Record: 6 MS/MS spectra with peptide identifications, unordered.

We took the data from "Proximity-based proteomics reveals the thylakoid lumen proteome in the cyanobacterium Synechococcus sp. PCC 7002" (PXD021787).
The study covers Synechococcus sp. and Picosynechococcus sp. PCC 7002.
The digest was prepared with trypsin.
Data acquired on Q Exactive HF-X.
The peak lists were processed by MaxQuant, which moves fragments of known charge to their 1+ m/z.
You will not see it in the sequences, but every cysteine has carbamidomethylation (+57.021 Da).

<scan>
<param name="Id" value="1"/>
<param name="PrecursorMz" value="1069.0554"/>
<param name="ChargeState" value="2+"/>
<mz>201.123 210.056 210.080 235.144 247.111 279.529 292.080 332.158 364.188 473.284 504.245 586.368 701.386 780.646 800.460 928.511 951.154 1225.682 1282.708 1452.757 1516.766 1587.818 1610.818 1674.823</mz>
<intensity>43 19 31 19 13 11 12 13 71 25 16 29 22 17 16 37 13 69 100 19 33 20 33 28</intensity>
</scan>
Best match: SIYVSASM(ox)GPSIQVDINALR
Probability correct: 99%
Calculated monoisotopic mass: 2136.0885 Da
Explained intensity: 70%
Protein match: Large ribosomal subunit protein uL1 (rplA, B1XJH1)
Protein positions: 211-230
Peak labels:
y12: 1282.71
b3: 364.19
y11: 1225.68
b2: 201.12
y8: 928.51
y14: 1516.77
y5: 586.37
y16: 1674.82
y4: 473.28
y6: 701.39
y15: 1587.82
y7: 800.46

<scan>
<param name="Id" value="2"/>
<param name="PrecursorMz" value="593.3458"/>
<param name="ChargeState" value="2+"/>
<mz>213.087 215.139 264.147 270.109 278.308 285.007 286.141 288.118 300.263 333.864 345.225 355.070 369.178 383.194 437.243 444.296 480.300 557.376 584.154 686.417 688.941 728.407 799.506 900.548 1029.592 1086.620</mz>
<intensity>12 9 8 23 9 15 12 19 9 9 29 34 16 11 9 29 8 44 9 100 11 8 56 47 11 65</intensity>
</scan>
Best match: VGETIEIVGIR
Probability correct: 99%
Calculated monoisotopic mass: 1184.6765 Da
Explained intensity: 75%
Protein match: Elongation factor Tu (tuf, B1XI63)
Protein positions: 249-259
Peak labels:
y6: 686.42
y10: 1086.62
y7: 799.51
y8: 900.55
y5: 557.38
y3: 345.23
y4: 444.30
int GET-H2O: 270.11
int GET: 288.12
b4-H2O: 369.18
b3: 286.14
y9: 1029.59
int TI: 215.14

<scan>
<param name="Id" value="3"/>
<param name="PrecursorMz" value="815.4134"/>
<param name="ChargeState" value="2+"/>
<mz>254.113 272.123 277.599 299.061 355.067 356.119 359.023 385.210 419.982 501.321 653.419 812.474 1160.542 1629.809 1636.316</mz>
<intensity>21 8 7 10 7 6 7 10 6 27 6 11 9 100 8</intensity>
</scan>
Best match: (ac)-TQLSGSSDVPDLGRR
Probability correct: 90%
Calculated monoisotopic mass: 1628.8118 Da
Explained intensity: 73%
Protein match: Cytochrome b6-f complex iron-sulfur subunit (petC, P26292)
Protein positions: 2-16
Peak labels:
precursor: 1629.81
y4: 501.32
b2-H2O: 254.11
y7: 812.47
b3: 385.21
b2: 272.12

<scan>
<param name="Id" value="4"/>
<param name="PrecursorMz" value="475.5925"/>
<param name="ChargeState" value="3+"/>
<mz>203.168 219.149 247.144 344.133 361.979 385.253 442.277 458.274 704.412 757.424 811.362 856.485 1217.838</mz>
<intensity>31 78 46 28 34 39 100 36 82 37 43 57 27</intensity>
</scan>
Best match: NGFIHVSDLGPLR
Probability correct: 90%
Calculated monoisotopic mass: 1423.7572 Da
Explained intensity: 36%
Protein match: Rne/Rng family ribonuclease (L3556_08485, A0ABT6EZF7)
Protein positions: 62-74
Peak labels:
y4: 442.28
y8: 856.49
y3: 385.25
y7: 757.42

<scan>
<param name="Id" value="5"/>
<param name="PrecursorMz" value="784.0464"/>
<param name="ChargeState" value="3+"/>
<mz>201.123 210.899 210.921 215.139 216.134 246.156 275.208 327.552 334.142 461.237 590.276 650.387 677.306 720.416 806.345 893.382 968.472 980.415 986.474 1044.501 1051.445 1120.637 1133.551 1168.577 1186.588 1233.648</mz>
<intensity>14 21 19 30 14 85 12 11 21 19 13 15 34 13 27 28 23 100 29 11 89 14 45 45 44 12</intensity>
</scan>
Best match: AKVDIADDGTVTIASSESENAEK
Probability correct: 90%
Calculated monoisotopic mass: 2349.1183 Da
Explained intensity: 63%
Protein match: Polyribonucleotide nucleotidyltransferase (pnp, B1XJU0)
Protein positions: 594-616
Peak labels:
y9: 980.42
y10: 1051.45
b12-H2O: 1168.58
b12: 1186.59
y6: 677.31
int TI: 215.14
b10: 986.47
y8: 893.38
y7: 806.35
b10-H2O: 968.47
y4: 461.24
int TV: 201.12
y5: 590.28

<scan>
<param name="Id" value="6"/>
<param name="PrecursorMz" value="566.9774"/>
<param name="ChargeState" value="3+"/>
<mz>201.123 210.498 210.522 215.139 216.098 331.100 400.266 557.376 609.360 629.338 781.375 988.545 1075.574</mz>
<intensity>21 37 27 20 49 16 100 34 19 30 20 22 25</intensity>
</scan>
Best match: SQPPTISLFVNDPKR
Probability correct: 90%
Calculated monoisotopic mass: 1697.9101 Da
Explained intensity: 68%
Protein match: GTPase Der (der, B1XLH8)
Protein positions: 392-406
Peak labels:
y3: 400.27
b2: 216.10
y5: 629.34
y9: 1075.57
y8: 988.55
int IS: 201.12
int TI: 215.14
int PPTISL: 609.36